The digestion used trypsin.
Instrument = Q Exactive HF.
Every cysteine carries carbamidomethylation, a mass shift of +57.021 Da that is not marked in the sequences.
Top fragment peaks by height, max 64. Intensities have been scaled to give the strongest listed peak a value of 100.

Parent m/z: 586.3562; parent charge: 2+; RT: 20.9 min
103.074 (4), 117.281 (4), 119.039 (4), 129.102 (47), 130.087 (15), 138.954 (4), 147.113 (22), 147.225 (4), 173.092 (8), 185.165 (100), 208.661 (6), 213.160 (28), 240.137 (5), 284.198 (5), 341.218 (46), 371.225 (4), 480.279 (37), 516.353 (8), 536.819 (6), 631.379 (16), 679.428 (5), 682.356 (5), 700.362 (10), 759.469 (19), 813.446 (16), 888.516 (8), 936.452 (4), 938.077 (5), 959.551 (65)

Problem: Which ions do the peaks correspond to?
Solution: 147.113 y1 +K; 516.353 y4 +KQI; 631.379 y5 +D; 759.469 y6 +K; 888.516 y7 +E; 959.551 y8 +A; 480.279 y8^2; 536.819 y9^2 +I; 213.160 b2 +VI; 284.198 b3 +A; 129.102 y1-H2O; 130.087 y1-NH3; 371.225 y3-NH3; 185.165 a2

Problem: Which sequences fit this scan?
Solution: VIAEKDKQIK - high

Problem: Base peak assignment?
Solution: The ion a2 gives the peak at m/z 185.165; it corresponds to the first 2 residues (VI), charge 1+, minus CO.